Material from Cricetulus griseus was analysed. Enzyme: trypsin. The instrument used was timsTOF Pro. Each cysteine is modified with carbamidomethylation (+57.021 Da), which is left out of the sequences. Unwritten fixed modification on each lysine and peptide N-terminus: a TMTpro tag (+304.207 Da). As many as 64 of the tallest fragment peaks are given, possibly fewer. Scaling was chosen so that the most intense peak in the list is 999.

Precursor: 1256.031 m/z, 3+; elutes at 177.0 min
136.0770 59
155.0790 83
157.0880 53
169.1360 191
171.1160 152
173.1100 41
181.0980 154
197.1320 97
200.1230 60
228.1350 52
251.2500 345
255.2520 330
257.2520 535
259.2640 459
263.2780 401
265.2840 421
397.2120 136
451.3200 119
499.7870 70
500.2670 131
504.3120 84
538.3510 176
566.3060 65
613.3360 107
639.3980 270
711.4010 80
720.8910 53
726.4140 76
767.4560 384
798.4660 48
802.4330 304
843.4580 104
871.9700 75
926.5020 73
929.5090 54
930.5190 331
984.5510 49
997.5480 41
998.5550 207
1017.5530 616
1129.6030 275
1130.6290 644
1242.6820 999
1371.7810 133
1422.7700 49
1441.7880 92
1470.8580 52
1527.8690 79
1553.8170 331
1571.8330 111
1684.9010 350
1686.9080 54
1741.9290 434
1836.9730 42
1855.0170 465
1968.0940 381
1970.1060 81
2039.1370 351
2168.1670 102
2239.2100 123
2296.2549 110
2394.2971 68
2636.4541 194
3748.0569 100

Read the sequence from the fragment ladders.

Precursor at m/z 1256.031 and 3+, hence neutral mass 3765.071 Da.

y series read C-terminus first; origin at water plus a proton (19.018):
y1 451.3200: +432.3022 = K(+304.21)
y2 538.3510: +87.0310 = S
y3 639.3980: +101.0470 = T
y4 767.4560: +128.0580 = Q
y5 930.5190: +163.0630 = Y
y6 1017.5530: +87.0340 = S
y7 1130.6290: +113.0760 = L/I
y9 1371.7810: +241.1520 = possibly L/I + Q
y10 1470.8580: +99.0770 = V
y11 1527.8690: +57.0110 = G
Remainder from the last y ion to MH+: 2238.21 = a stretch that the mass alone does not identify

Stepping through the b ions from the N-terminus, beginning from a proton (1.007):
b2 504.3120: +503.3047 = possibly A + Q, after taking off the terminal +304.21
b ion 802.4330: +298.1210 = a stretch that the mass alone does not identify
b ion 998.5550: +196.1220 = possibly P + V
b ion 1129.6030: +131.0480 = M
b ion 1242.6820: +113.0790 = L/I
b ion 1571.8330: +329.1510 = a stretch that the mass alone does not identify
b ion 1684.9010: +113.0680 = L/I
b ion 1741.9290: +57.0280 = G
b ion 1855.0170: +113.0880 = L/I
b ion 1968.0940: +113.0770 = L/I
b ion 2039.1370: +71.0430 = A
b ion 2168.1670: +129.0300 = E
b ion 2239.2100: +71.0430 = A
b ion 2636.4541: +397.2441 = a stretch that the mass alone does not identify

Together the steps give <gap 503.3047><gap 298.1210><gap 196.1220>ML<gap 329.1510>LGLLAEAGV<gap 241.1520>LSYQTSK, with each open stretch written as its mass. Leu and Ile weigh the same, so both are written L.

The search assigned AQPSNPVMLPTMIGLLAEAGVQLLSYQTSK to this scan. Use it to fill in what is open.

(tmtpro)-AQ weighs 503.303, for the gap of 503.3047.
PSN weighs 298.128, for the gap of 298.1210.
PV weighs 196.121, for the gap of 196.1220.
PTM weighs 329.141, for the gap of 329.1510.
QL weighs 241.143, for the gap of 241.1520.
Calculated mass 3765.071 Da; observed 3765.071 Da.

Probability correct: 99%
Peak annotations: 451.3200: y1 | 538.3510: y2 | 639.3980: y3 | 767.4560: y4 | 930.5190: y5 | 1017.5530: y6 | 1130.6290: y7 | 1371.7810: y9 | 1470.8580: y10 | 1527.8690: y11 | 504.3120: b2 | 802.4330: b5 | 998.5550: b7 | 1129.6030: b8 | 1242.6820: b9 | 1571.8330: b12 | 1684.9010: b13 | 1741.9290: b14 | 1855.0170: b15 | 1968.0940: b16 | 2039.1370: b17 | 2168.1670: b18 | 2239.2100: b19 | 2296.2549: b20 | 2636.4541: b23 | 500.2670: y6-H2O 2+ | 1686.9080: y29-H2O 2+ | 1422.7700: b11-H2O | 1553.8170: b12-H2O | 228.1350: int(VQ) | 613.3360: int(PTMIGL) | 136.0770: imm Y